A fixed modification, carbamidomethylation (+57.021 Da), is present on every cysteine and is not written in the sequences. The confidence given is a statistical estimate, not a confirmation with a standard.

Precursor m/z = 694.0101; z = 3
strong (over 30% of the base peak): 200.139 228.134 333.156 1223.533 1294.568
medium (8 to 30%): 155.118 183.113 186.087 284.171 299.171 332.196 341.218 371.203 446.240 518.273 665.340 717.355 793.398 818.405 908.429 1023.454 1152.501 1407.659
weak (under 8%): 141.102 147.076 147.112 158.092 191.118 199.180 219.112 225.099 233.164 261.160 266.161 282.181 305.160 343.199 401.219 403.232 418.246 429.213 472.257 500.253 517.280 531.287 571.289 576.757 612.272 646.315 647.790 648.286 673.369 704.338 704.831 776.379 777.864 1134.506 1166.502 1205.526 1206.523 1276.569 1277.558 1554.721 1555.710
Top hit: NLINAFLAAEDDQFFSHK, 99%
Calculated monoisotopic mass: 2079.0062 Da
Mass error: +1.1 ppm
Backbone bonds with an ion: 15 of 17
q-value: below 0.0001
Protein: Penicillin-binding protein 1A (mrcA, Q6MRC8)
Organism: Bdellovibrio bacteriovorus
Residues whose order the peaks leave open: N1-L2, N4-A5
Fragment matches:
| m/z | ion |
|---|---|
| 147.112 | y1 |
| 158.092 | NA-28 internal |
| 186.087 | NA internal |
| 191.118 | AF-28 internal |
| 200.139 | a2 |
| 219.112 | AF internal |
| 225.099 | SH internal |
| 228.134 | b2 |
| 233.164 | FL-28 internal |
| 261.160 | FL internal |
| 266.161 | y2-18 |
| 284.171 | y2 |
| 299.171 | INA internal |
| 332.196 | AFL internal |
| 333.156 | NAF internal |
| 341.218 | b3 |
| 371.203 | y3 |
| 403.232 | AFLA internal |
| 446.240 | INAF internal |
| 518.273 | y4 |
| 576.757 | y9^2+ |
| 612.272 | y10^2+ |
| 647.790 | y11^2+ |
| 648.286 | y11^2+ 13C |
| 665.340 | y5 |
| 673.369 | b6 |
| 704.338 | y12^2+ |
| 776.379 | y6-17 |
| 777.864 | y13^2+ |
| 793.398 | y6 |
| 908.429 | y7 |
| 1023.454 | y8 |
| 1152.501 | y9 |
| 1205.526 | y10-18 |
| 1206.523 | y10-17 |
| 1223.533 | y10 |
| 1276.569 | y11-18 |
| 1277.558 | y11-17 |
| 1294.568 | y11 |
| 1407.659 | y12 |
| 1554.721 | y13 |

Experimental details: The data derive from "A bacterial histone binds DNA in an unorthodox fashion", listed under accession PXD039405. Cleavage enzyme: trypsin. MS/MS fragmentation: HCD.